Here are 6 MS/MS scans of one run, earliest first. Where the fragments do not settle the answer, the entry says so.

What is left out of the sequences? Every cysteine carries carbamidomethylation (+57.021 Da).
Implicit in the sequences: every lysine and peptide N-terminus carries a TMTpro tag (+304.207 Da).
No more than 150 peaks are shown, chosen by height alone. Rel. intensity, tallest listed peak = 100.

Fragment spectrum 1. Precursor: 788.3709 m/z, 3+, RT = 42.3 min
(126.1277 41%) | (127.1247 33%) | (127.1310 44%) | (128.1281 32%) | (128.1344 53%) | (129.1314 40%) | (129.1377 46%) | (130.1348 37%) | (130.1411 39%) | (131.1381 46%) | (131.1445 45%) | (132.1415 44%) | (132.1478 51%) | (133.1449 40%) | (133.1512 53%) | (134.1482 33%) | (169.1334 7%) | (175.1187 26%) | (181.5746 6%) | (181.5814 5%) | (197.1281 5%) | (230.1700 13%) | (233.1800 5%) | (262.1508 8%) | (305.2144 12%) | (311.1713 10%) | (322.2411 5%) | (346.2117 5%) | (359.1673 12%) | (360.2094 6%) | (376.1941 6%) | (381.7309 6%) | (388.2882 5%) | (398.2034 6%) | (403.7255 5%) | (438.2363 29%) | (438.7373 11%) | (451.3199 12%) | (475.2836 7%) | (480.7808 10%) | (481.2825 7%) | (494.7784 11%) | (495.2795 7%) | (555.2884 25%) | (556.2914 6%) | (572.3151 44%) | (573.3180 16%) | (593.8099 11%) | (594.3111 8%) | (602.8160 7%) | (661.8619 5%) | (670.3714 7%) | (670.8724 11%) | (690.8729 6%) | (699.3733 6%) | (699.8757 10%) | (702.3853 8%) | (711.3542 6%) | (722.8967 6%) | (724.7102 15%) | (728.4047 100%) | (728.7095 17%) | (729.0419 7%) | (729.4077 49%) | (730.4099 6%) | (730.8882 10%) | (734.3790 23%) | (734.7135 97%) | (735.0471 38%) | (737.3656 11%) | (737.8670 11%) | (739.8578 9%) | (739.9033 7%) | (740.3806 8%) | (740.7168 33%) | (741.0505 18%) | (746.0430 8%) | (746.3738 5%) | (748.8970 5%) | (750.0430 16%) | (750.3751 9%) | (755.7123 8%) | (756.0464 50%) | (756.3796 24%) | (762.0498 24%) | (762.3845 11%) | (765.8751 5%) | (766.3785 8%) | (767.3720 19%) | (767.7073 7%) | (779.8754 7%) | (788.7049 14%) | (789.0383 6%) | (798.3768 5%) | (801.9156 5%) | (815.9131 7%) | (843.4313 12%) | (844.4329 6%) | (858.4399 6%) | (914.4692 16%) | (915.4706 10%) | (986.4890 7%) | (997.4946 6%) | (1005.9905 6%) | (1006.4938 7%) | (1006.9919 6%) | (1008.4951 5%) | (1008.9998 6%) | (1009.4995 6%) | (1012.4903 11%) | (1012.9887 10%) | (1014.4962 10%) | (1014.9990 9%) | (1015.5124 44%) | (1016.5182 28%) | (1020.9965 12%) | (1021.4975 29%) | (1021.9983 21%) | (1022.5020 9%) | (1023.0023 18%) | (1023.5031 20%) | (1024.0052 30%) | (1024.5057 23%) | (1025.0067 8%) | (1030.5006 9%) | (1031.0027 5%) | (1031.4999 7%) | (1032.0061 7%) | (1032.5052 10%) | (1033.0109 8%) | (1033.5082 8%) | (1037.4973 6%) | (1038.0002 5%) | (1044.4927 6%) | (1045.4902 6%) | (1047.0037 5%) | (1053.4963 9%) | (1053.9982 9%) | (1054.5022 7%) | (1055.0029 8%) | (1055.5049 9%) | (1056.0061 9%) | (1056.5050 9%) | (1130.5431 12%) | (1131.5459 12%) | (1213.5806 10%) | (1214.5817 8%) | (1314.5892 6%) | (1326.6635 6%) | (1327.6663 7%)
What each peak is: y1 (175.1187), y2 (262.1508), y3 (376.1941), y5 (572.3151), y7 (728.4047), y8 (843.4313), y9 (914.4692), y10 (1015.5124), y11 (1130.5431), b4^2+ (360.2094), b5^2+ (403.7255), y3-NH3 (359.1673), y5-NH3 (555.2884), y12-CH4SO (1213.5806), y13-CH4SO (1326.6635), b4-NH3 (702.3853), b6-H3PO4^2+ (438.2363), b7-H3PO4^2+ (494.7784), p-H3PO4^3+ (755.7123), int PVN (311.1713), int PVNS (398.2034), tag ion (305.2144), reporter (126.1277), reporter (127.1247), reporter (127.1310), reporter (128.1281), reporter (128.1344), reporter (129.1314), reporter (129.1377), reporter (130.1348), reporter (130.1411), reporter (131.1381), reporter (131.1445), reporter (132.1415), reporter (132.1478), reporter (133.1449), reporter (133.1512), reporter (134.1482), b6-H3PO4^2+ isotope (438.7373), b7-H3PO4^2+ isotope (495.2795), y5-NH3 isotope (556.2914), y5 isotope (573.3180), y7 isotope (729.4077), y7 2nd isotope (730.4099), y8 isotope (844.4329), y9 isotope (915.4706), y10 isotope (1016.5182), y11 isotope (1131.5459), y12-CH4SO isotope (1214.5817), y13-CH4SO isotope (1327.6663)
Peptide: GSNRSS[Phospho]LM[Oxidation]DTADGVPVNSR (probable); or GSNRS[Phospho]SLM[Oxidation]DTADGVPVNSR (outside chance)

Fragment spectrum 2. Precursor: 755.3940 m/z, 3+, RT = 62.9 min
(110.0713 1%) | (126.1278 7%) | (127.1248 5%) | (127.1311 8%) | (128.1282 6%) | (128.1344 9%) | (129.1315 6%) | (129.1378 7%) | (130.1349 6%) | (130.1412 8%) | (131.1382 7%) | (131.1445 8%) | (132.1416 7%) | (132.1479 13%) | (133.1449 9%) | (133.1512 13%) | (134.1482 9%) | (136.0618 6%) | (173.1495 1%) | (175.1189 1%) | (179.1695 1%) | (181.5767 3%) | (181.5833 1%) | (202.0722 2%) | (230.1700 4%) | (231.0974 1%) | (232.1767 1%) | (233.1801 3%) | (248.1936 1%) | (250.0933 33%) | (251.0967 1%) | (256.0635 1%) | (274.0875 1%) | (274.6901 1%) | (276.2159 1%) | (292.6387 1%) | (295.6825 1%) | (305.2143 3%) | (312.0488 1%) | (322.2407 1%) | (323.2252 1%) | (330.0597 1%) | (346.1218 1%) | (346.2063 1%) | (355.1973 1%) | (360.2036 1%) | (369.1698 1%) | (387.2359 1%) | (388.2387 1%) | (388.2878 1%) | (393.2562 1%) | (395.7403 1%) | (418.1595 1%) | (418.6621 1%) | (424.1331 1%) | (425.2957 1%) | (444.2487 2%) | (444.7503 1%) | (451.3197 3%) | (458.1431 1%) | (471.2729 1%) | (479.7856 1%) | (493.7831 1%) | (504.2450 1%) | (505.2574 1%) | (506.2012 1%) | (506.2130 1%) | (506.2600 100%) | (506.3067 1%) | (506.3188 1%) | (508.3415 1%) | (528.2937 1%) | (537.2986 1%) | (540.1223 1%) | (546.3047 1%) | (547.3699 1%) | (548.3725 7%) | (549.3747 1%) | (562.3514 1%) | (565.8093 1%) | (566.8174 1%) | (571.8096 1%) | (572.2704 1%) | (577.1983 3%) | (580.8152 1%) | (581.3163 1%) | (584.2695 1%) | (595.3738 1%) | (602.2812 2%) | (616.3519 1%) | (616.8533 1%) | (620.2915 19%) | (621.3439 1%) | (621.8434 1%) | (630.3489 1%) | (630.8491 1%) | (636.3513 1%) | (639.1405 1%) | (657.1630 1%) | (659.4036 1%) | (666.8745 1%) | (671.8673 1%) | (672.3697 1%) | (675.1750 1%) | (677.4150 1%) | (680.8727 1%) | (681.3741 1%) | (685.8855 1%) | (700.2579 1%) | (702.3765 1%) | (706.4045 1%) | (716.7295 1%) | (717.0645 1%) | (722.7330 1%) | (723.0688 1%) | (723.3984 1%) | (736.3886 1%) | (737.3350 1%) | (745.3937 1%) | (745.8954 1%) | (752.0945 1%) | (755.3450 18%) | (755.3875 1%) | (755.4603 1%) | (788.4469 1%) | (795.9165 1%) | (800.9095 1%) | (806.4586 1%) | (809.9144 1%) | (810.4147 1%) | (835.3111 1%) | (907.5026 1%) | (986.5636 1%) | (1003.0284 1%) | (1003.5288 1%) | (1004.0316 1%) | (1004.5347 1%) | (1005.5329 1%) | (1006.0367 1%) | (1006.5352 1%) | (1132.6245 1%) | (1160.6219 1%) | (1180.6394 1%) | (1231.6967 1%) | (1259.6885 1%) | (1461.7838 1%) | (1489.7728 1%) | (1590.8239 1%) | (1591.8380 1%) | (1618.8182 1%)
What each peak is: y1 (451.3197), y2 (548.3725), y2^2+ (274.6901), y3 (677.4150), y4 (806.4586), y5 (907.5026), y8 (1180.6394), b2^2+ (295.6825), b3^2+ (360.2036), y3-H2O (659.4036), y4-H2O (788.4469), b3-NH3 (702.3765), b5-H3PO4^2+ (444.2487), b6-H3PO4 (986.5636), b6-H3PO4^2+ (493.7831), b7-H3PO4^2+ (537.2986), b8-H3PO4 (1160.6219), b8-H3PO4^2+ (580.8152), b9-H3PO4 (1259.6885), b9-H3PO4^2+ (630.3489), b10-H3PO4^2+ (680.8727), b11-H3PO4 (1489.7728), b11-H3PO4^2+ (745.3937), b12-H3PO4 (1618.8182), b12-H3PO4^2+ (809.9144), p-H3PO4^3+ (722.7330), tag ion (305.2143), reporter (126.1278), reporter (127.1248), reporter (127.1311), reporter (128.1282), reporter (128.1344), reporter (129.1315), reporter (129.1378), reporter (130.1349), reporter (130.1412), reporter (131.1382), reporter (131.1445), reporter (132.1416), reporter (132.1479), reporter (133.1449), reporter (133.1512), reporter (134.1482), b5-H3PO4^2+ isotope (444.7503), y2 isotope (549.3747), b8-H3PO4^2+ isotope (581.3163), b9-H3PO4^2+ isotope (630.8491), b10-H3PO4^2+ isotope (681.3741), p-H3PO4^3+ isotope (723.0688), p-H3PO4^3+ 2nd isotope (723.3984), b11-H3PO4^2+ isotope (745.8954), b12-H3PO4^2+ isotope (810.4147)
Peptide: EREVS[Phospho]VSSVTEEPK (probable)

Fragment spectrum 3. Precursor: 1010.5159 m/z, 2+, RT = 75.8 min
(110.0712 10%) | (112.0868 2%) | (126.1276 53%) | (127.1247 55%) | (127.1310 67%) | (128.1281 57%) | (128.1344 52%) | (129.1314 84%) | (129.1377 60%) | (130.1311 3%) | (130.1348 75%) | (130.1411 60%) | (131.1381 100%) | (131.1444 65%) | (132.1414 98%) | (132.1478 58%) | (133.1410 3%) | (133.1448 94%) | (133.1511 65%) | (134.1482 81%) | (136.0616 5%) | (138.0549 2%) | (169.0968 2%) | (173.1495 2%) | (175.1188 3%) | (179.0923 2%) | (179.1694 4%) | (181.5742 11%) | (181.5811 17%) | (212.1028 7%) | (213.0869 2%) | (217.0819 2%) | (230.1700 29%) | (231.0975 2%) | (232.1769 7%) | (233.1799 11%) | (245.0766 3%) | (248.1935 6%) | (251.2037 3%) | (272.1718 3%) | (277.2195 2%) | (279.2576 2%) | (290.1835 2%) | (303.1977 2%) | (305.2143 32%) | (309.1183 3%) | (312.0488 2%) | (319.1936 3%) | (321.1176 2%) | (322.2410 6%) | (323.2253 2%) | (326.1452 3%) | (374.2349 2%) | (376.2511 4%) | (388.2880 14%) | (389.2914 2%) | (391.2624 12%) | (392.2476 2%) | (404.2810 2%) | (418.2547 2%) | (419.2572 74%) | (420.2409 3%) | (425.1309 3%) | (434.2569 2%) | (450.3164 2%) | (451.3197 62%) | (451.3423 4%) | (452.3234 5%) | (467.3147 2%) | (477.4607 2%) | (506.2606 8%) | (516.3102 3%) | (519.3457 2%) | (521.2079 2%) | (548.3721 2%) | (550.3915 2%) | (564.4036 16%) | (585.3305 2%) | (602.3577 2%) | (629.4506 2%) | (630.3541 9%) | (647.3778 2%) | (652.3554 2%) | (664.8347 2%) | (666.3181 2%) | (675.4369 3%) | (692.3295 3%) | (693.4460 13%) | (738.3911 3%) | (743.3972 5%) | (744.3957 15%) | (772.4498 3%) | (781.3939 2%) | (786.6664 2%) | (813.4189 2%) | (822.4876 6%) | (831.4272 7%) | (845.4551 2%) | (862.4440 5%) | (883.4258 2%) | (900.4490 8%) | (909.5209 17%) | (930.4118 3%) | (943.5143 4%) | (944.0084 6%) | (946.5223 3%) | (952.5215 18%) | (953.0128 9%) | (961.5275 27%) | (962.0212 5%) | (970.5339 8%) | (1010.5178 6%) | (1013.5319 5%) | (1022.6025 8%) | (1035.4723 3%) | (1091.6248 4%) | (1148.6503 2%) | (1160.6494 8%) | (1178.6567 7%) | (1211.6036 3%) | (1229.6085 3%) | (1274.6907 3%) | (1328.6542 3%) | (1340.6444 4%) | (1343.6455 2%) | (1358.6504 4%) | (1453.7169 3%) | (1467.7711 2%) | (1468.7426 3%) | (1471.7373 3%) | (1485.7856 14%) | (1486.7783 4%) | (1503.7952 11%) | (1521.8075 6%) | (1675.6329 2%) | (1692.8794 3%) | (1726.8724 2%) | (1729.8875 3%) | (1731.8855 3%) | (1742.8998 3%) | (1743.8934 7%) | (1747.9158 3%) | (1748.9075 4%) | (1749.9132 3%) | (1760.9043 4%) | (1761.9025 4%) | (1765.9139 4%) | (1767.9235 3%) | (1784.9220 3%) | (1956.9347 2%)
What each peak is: y1 (451.3197), y2 (564.4036), y3 (693.4460), y4 (822.4876), y5 (909.5209), y6 (1022.6025), b1 (419.2572), b2 (516.3102), b3 (630.3541), b4 (744.3957), b5 (831.4272), y3-H2O (675.4369), y7-H3PO4 (1091.6248), y8-H3PO4 (1178.6567), y11-H3PO4 (1503.7952), b5-H2O (813.4189), b6-H3PO4 (900.4490), b7-H3PO4 (1013.5319), b9-H3PO4 (1229.6085), b10-H3PO4 (1358.6504), b11-H3PO4 (1471.7373), a1 (391.2624), a3 (602.3577), p-H3PO4^2+ (961.5275), p^2+ (1010.5178), int PN (212.1028), int SE (217.0819), int PNN (326.1452), tag ion (305.2143), reporter (126.1276), reporter (127.1247), reporter (127.1310), reporter (128.1281), reporter (128.1344), reporter (129.1314), reporter (129.1377), reporter (130.1311), reporter (130.1348), reporter (130.1411), reporter (131.1381), reporter (131.1444), reporter (132.1414), reporter (132.1478), reporter (133.1410), reporter (133.1448), reporter (133.1511), reporter (134.1482), y1 isotope (452.3234), p-H3PO4^2+ isotope (962.0212)
Peptide: NPNNSS[Phospho]LSEEIK (secure)

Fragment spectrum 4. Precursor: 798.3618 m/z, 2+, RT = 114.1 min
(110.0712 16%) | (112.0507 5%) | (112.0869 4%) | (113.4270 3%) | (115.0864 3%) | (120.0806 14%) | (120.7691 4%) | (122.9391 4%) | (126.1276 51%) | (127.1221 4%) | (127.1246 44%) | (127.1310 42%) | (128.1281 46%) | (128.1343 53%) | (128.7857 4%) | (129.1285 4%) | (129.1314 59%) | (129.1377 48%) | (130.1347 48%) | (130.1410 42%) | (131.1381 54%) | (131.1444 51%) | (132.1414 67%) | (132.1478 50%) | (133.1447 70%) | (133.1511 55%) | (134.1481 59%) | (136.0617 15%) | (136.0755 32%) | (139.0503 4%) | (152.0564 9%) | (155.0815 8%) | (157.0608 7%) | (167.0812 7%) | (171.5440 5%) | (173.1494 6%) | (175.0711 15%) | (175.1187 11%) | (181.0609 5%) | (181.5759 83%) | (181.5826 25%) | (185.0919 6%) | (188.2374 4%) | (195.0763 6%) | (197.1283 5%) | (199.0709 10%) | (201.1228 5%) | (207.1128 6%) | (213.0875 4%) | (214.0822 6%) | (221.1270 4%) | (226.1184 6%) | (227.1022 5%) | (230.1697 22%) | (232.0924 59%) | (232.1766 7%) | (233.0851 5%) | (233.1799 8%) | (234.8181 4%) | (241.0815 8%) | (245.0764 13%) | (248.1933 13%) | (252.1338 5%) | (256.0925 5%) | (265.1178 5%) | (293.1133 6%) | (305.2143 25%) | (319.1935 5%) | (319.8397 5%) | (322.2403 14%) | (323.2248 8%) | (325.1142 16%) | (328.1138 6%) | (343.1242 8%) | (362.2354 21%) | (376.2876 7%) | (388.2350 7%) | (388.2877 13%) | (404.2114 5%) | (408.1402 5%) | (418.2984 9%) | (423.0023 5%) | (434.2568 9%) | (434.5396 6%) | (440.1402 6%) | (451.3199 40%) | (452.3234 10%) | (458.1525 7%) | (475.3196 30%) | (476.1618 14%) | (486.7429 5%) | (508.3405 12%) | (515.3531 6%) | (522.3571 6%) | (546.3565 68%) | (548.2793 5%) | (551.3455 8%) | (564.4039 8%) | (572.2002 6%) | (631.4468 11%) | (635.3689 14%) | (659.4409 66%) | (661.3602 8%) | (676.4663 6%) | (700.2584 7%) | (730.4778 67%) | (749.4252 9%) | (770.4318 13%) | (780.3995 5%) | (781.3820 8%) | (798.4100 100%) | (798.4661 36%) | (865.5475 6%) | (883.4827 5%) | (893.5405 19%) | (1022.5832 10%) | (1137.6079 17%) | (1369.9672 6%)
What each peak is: b1 (362.2354), b2 (475.3196), b3 (546.3565), b4 (659.4409), b5 (730.4778), b6 (893.5405), b7 (1022.5832), b8 (1137.6079), y2-H3PO4 (175.0711), y3-H3PO4 (232.0924), y5-H3PO4 (476.1618), a4 (631.4468), a6 (865.5475), int YED (408.1402), Y immonium (136.0755), tag ion (305.2143), reporter (126.1276), reporter (127.1221), reporter (127.1246), reporter (127.1310), reporter (128.1281), reporter (128.1343), reporter (129.1285), reporter (129.1314), reporter (129.1377), reporter (130.1347), reporter (130.1410), reporter (131.1381), reporter (131.1444), reporter (132.1414), reporter (132.1478), reporter (133.1447), reporter (133.1511), reporter (134.1481)
Peptide: GIAIAYEDEGS[Phospho]S (uncertain); or GIAIAYEDEGSS[Phospho] (uncertain)

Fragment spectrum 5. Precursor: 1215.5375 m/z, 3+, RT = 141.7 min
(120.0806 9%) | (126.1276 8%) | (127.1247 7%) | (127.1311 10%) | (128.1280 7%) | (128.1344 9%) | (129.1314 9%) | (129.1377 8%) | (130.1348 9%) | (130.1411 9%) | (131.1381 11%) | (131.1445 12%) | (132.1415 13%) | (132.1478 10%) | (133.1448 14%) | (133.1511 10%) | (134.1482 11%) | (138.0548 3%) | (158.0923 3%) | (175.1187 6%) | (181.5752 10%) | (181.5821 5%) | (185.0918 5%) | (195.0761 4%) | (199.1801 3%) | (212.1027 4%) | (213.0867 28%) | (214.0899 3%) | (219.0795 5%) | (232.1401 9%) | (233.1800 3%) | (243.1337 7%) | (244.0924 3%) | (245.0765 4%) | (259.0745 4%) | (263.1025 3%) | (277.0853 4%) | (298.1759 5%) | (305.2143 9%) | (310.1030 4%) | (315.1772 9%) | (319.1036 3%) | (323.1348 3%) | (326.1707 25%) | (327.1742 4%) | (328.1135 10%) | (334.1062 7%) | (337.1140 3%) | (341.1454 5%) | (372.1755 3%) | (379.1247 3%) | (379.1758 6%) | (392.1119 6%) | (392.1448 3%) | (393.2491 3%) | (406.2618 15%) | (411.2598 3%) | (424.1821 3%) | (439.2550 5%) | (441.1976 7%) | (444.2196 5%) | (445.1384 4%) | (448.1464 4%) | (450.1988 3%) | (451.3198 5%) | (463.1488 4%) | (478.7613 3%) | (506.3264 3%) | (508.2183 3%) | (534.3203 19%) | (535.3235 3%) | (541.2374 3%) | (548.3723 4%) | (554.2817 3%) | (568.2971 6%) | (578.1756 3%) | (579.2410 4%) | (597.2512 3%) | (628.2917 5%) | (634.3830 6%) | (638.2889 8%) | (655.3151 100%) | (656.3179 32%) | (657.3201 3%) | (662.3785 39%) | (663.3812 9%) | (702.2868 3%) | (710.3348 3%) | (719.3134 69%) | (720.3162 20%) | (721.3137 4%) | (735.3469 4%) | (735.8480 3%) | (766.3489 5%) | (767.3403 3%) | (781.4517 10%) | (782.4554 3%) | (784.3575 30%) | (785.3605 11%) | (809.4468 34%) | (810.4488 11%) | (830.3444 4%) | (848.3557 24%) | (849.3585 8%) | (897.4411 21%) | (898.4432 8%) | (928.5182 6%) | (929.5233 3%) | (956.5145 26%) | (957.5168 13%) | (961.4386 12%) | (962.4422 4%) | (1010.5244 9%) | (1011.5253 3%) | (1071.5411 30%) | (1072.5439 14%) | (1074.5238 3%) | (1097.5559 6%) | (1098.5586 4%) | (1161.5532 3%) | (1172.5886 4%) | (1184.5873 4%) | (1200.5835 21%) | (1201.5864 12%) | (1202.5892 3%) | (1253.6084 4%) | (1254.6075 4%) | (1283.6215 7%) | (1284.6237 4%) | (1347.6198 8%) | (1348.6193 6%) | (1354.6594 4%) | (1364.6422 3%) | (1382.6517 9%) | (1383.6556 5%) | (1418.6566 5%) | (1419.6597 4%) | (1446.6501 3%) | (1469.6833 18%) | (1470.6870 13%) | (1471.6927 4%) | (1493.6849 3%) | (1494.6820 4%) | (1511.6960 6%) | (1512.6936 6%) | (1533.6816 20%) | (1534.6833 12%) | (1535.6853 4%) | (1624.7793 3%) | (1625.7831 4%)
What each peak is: y1 (175.1187), y2 (232.1401), y3 (379.1758), y4 (508.2183), y6 (719.3134), y7 (848.3557), y8 (961.4386), y9 (1074.5238), y10 (1161.5532), b1 (406.2618), b2 (534.3203), b3 (662.3785), b4 (809.4468), b5 (956.5145), b6 (1071.5411), b7 (1200.5835), b8 (1347.6198), b9 (1418.6566), b10 (1533.6816), y1-NH3 (158.0923), y3-CH4SO (315.1772), y3-NH3^2+ (181.5752), y4-CH4SO (444.2196), y6-CH4SO (655.3151), y6-NH3 (702.2868), y7-CH4SO (784.3575), y7-H2O (830.3444), y8-CH4SO (897.4411), y9-CH4SO (1010.5244), y10-CH4SO (1097.5559), y11-CH4SO (1184.5873), y13-H3PO4 (1446.6501), b8-CH4SO (1283.6215), b9-CH4SO (1354.6594), b10-CH4SO (1469.6833), a2 (506.3264), a3 (634.3830), a4 (781.4517), a5 (928.5182), a7 (1172.5886), int DP-CO (185.0918), int PN (212.1027), int DP (213.0867), int M[Oxidation]A (219.0795), int LE (243.1337), int NE (244.0924), int DE (245.0765), int EM[Oxidation]-H2O (259.0745), int FD (263.1025), int EM[Oxidation] (277.0853), int EPN-H2O (323.1348), int PDL (326.1707), int DPD (328.1135), int M[Oxidation]AD (334.1062), int EPN (341.1454), int LEE (372.1755), int DEM[Oxidation] (392.1119), int FDE (392.1448), int PDLL (439.2550), int DPDL (441.1976), int NEM[Oxidation]G (448.1464), int DEM[Oxidation]A (463.1488), int PDLLE (568.2971), F immonium (120.0806), tag ion (305.2143), reporter (126.1276), reporter (127.1247), reporter (127.1311), reporter (128.1280), reporter (128.1344), reporter (129.1314), reporter (129.1377), reporter (130.1348), reporter (130.1411), reporter (131.1381), reporter (131.1445), reporter (132.1415), reporter (132.1478), reporter (133.1448), reporter (133.1511), reporter (134.1482), int DP isotope (214.0899), int PDL isotope (327.1742), b2 isotope (535.3235), y6-CH4SO isotope (656.3179), y6-CH4SO 2nd isotope (657.3201), b3 isotope (663.3812), y6 isotope (720.3162), y6 2nd isotope (721.3137), a4 isotope (782.4554), y7-CH4SO isotope (785.3605), b4 isotope (810.4488), y7 isotope (849.3585), y8-CH4SO isotope (898.4432), a5 isotope (929.5233), b5 isotope (957.5168), y8 isotope (962.4422), y9-CH4SO isotope (1011.5253), b6 isotope (1072.5439), y10-CH4SO isotope (1098.5586), b7 isotope (1201.5864), b7 2nd isotope (1202.5892), b8-CH4SO isotope (1284.6237), b8 isotope (1348.6193), b9 isotope (1419.6597), b10-CH4SO isotope (1470.6870), b10-CH4SO 2nd isotope (1471.6927), b10 isotope (1534.6833), b10 2nd isotope (1535.6853)
Peptide: TQQFFDEM[Oxidation]ADPDLLEES[Phospho]SSLLEPNEM[Oxidation]GR (uncertain); or TQQFFDEM[Oxidation]ADPDLLEESS[Phospho]SLLEPNEM[Oxidation]GR (uncertain)

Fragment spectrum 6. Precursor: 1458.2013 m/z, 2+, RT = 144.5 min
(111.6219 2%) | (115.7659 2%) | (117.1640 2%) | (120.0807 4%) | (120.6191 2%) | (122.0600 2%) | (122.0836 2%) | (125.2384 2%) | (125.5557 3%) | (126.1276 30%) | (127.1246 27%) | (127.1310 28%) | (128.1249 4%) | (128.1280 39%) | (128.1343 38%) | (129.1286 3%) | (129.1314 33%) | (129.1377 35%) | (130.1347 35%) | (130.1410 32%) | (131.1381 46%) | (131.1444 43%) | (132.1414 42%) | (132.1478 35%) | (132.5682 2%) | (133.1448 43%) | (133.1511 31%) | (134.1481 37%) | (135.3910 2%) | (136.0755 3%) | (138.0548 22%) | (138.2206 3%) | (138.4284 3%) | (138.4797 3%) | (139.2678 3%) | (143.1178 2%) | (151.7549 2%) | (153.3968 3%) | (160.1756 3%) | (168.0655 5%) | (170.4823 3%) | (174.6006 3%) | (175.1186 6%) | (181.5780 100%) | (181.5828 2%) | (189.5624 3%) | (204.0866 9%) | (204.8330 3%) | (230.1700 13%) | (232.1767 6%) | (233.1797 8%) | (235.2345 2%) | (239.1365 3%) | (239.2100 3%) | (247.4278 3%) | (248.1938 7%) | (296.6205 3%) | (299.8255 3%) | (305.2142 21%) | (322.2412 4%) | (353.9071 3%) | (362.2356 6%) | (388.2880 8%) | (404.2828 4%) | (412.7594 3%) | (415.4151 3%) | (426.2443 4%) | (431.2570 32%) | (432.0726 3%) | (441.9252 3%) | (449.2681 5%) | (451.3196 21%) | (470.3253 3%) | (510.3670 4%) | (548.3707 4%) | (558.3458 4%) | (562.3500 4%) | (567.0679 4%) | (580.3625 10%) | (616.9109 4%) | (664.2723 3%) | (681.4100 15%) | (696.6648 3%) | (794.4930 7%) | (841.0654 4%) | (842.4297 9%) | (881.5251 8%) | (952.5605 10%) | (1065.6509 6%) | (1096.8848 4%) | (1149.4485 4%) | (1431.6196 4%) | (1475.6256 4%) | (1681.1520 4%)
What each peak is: y1 (451.3196), y2 (580.3625), y3 (681.4100), y4 (794.4930), y5 (881.5251), y6 (952.5605), y7 (1065.6509), b1 (362.2356), b2 (449.2681), y2-H2O (562.3500), b2-H2O (431.2570), tag ion (305.2142), reporter (126.1276), reporter (127.1246), reporter (127.1310), reporter (128.1249), reporter (128.1280), reporter (128.1343), reporter (129.1286), reporter (129.1314), reporter (129.1377), reporter (130.1347), reporter (130.1410), reporter (131.1381), reporter (131.1444), reporter (132.1414), reporter (132.1478), reporter (133.1448), reporter (133.1511), reporter (134.1481)
Peptide: GSPTGSS[Phospho]PNNASELS[Phospho]LASLTEK (outside chance); or GS[Phospho]PTGSSPNNASELS[Phospho]LASLTEK (outside chance); or GSPTGSS[Phospho]PNNAS[Phospho]ELSLASLTEK (outside chance); or GSPTGS[Phospho]SPNNASELS[Phospho]LASLTEK (outside chance)

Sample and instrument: Species: Mus musculus. The study asks how the Parkinson's disease-linked LRRK2 G2019S variant, and a kinase-dead D1994A mutant, change LRRK2 substrate phosphorylation in mouse bone marrow-derived macrophages after lysosomal damage. Wild-type and mutant macrophages, untreated or treated with LLOMe, were compared by TMTpro 16-plex proteomics and phosphoproteomics with four replicates per condition. Cells lysed in urea buffer, reduced, alkylated, digested with LysC and trypsin, TMTpro 16-plex labelled and pooled. Phosphopeptides enriched by sequential metal oxide affinity chromatography (SMOAC), basic reversed-phase fractionated, analysed on an Orbitrap Eclipse with HCD MS2 or SPS MS3. The sample: material: bone marrow-derived macrophages. Protease for the digest: trypsin. Setup: Orbitrap Eclipse, HCD.